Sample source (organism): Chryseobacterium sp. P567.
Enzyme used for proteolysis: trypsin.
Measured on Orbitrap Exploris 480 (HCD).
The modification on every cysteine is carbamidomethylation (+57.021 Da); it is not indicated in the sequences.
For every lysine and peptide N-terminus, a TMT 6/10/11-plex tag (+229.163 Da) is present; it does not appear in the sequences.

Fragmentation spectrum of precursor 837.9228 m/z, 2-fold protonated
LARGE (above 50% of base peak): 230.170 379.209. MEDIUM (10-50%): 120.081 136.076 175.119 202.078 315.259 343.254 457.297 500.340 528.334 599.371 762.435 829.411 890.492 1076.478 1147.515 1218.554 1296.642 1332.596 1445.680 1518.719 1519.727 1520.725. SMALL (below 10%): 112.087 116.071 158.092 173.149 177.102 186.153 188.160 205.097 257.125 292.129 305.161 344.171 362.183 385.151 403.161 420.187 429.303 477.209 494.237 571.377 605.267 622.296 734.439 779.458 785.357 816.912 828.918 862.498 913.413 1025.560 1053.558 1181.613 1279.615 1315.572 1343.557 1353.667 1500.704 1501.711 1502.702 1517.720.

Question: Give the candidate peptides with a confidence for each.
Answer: LNAAYQYQN[Deamidated]GFR
Estimated confidence: confident, 99%
Alternatives: nothing close

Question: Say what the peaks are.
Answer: 175.12 y1 +R, 379.21 y3 +GF, 494.24 y4 +N[Deamidated], 622.30 y5 +Q, 785.36 y6 +Y, 913.41 y7 +Q, 1076.48 y8 +Y, 1147.52 y9 +A, 1218.55 y10 +A, 1332.60 y11 +N, 343.25 b1 +L, 457.30 b2 +N, 528.33 b3 +A, 599.37 b4 +A, 762.44 b5 +Y, 890.49 b6 +Q, 1053.56 b7 +Y, 1181.61 b8 +Q, 1296.64 b9 +N[Deamidated], 1353.67 b10 +G, 158.09 y1-NH3, 305.16 y2-NH3, 362.18 y3-NH3, 477.21 y4-NH3, 605.27 y5-NH3, 1315.57 y11-NH3, 1279.62 b9-NH3, 315.26 a1, 429.30 a2, 500.34 a3, 571.38 a4, 734.44 a5, 862.50 a6, 1025.56 a7, 828.92 p-H2O^2, 829.41 p-NH3^2, 177.10 internal-GF-CO, 205.10 internal-GF, 257.13 internal-NAA, 292.13 internal-YQ, 420.19 internal-QYQ, 112.09 immonium R-NH3, 120.08 immonium F, 136.08 immonium Y, 230.17 tag ion

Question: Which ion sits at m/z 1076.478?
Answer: m/z 1076.478 corresponds to y8, i.e. the last 8 residues (YQYQNGFR), charge 1+.

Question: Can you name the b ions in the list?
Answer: b1, b2, b3, b4, b5, b6, b7, b8, b9 and b10.